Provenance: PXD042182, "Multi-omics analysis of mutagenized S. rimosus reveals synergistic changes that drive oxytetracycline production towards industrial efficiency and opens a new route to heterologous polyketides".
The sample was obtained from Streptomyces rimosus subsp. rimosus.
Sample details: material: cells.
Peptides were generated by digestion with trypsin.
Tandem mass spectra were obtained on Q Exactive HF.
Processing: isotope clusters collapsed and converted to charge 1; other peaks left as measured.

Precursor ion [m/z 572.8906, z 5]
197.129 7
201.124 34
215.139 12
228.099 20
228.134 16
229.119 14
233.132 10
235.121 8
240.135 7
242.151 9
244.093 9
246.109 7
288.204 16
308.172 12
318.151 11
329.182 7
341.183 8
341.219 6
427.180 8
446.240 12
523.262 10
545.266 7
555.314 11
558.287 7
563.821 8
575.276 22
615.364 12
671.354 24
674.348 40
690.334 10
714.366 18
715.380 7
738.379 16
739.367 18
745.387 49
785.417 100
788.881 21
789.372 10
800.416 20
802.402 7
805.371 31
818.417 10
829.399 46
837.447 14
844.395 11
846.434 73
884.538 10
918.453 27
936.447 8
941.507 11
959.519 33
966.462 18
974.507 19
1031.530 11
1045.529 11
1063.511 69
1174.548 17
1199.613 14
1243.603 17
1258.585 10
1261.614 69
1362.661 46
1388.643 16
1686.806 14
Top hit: SLQATGLEVGSIQDVTPTPHN[Deamidated]GC[Carbamidomethyl]RPPK (90%)
Elemental formula: C121H198N36O42S
Intensity explained: 32%
Bond coverage: 12 of 26
Source protein: Small ribosomal subunit protein uS11 (rpsK, A0ABY3Z3S2)
Position in protein: 104-130
Species: Streptomyces rimosus
Residues the ladder does not order: S1-L2, A4-G6, L7-E8, V9-Q13, D14-V15, P17-T18, G22-R24, P25-K27
Peaks accounted for:
201.12,b2
329.18,b3
341.22,y3
558.29,b6
714.37,y6
788.88,y14++
800.42,b8
829.40,y7
844.40,y15-NH3++
966.46,y8
1063.51,y9
1243.60,y11-H2O
1261.61,y11
1362.66,y12
1686.81,y15-H2O